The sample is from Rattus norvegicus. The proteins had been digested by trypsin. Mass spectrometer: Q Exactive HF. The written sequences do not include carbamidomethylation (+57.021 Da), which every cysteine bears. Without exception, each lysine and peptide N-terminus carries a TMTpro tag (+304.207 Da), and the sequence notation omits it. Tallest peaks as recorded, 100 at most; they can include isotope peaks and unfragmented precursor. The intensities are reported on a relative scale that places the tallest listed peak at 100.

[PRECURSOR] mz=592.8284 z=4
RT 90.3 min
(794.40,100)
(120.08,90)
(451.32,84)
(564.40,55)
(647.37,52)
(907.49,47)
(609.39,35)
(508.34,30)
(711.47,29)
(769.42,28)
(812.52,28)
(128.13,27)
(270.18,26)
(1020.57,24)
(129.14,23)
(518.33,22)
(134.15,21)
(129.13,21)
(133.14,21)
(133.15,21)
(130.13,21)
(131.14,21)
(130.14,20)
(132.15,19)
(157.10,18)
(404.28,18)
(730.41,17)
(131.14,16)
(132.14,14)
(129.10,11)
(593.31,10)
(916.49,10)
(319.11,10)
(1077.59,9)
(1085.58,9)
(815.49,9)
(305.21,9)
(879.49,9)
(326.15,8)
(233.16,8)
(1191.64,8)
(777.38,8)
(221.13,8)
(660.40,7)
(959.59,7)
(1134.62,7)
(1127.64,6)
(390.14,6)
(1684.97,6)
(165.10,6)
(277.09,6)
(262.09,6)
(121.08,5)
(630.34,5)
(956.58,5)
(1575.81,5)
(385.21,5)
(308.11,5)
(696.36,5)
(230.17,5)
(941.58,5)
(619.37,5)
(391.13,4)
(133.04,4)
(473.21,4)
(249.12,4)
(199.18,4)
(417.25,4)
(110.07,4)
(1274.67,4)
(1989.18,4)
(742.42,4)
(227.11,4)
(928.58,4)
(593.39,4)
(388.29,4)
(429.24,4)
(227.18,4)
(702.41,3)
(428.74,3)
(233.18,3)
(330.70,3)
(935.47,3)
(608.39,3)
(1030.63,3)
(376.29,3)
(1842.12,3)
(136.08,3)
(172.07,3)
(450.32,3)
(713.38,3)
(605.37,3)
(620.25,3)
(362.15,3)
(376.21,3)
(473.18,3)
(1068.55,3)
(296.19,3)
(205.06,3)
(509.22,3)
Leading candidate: VNEM(+15.99)IIGGGM(+15.99)AFTFLK
P(correct): 0.99
Calculated mass: 2367.2828 Da
Intensity explained: 73%
Bond coverage: 15 of 15
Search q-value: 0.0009
Source protein: Phosphoglycerate kinase 1 (Pgk1, P16617)
Protein positions: 231-246
Taxon: Rattus norvegicus
Order not fixed by the main ion series: none
Peaks accounted for: imm F = 120.08, imm F M+1 = 121.08, tag reporter = 128.13, tag reporter = 129.13, tag reporter = 129.14, tag reporter = 130.13, tag reporter = 130.14, tag reporter = 131.14, tag reporter = 131.14, tag reporter = 132.14, tag reporter = 132.15, tag reporter = 133.14, tag reporter = 133.15, tag reporter = 134.15, GGG internal = 172.07, II-CO internal = 199.18, GM(+15.99) internal = 205.06, FT-CO internal = 221.13, II internal = 227.18, FT internal = 249.12, GGM(+15.99) internal = 262.09, EM(+15.99) internal = 277.09, cleaved tag = 305.21, GGGM(+15.99) internal = 319.11, a1 = 376.29, NEM(+15.99) internal = 391.13, b1 = 404.28, y1 = 451.32, b2 = 518.33, y2 = 564.40, a3 = 619.37, b3-NH3 = 630.34, b3 = 647.37, y3 = 711.47, b4-CH4SO = 730.41, b4-NH3 = 777.38, b4 = 794.40, y4 = 812.52, a5 = 879.49, b5 = 907.49, y5-H2O = 941.58, b6-CH4SO = 956.58, y5 = 959.59, b6 = 1020.57, y6 = 1030.63, b7 = 1077.59, b9-CH4SO = 1127.64, b8 = 1134.62, b9 = 1191.64, y9-NH3 = 1274.67